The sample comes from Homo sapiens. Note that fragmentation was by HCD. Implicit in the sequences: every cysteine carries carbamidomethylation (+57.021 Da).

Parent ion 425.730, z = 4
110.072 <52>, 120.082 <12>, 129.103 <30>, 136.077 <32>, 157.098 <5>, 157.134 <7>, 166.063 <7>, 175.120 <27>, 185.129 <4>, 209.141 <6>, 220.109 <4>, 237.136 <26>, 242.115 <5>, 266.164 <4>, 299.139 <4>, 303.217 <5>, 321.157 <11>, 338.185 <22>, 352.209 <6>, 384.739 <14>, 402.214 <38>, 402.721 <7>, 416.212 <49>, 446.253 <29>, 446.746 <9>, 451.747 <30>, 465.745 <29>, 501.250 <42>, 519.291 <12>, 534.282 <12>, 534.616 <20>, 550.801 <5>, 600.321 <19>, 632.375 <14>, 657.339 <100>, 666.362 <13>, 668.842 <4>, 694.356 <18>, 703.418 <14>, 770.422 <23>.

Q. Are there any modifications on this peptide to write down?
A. No, nothing to report.

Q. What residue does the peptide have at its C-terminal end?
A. Residue: arginine (R).

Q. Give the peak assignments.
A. 175.120 [y1], 338.185 [y2], 501.250 [y3], 600.321 [y4], 657.339 [y5], 770.422 [y6], 534.282 [y13 3+], 237.136 [b2], 465.745 [b8 2+], 550.801 [b10 2+], 321.157 [y2-NH3], 209.141 [a2], 129.103 [int(GV-CO)], 157.098 [int(GV)], 266.164 [int(HK)], 110.072 [immonium H], 136.077 [immonium Y], 534.616 [y13 3+ M+1]

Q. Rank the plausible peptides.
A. VHKIEEGHIGVYYR
Confidence: high
Competing matches: n/a

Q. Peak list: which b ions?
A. b2, b8 and b10.

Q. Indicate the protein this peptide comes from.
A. Erlin-2 (ERLIN2, O94905), residues 23 to 36.

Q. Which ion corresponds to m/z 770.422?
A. The annotation at m/z 770.422 is y6, which stands for the last 6 residues (IGVYYR), charge 1+.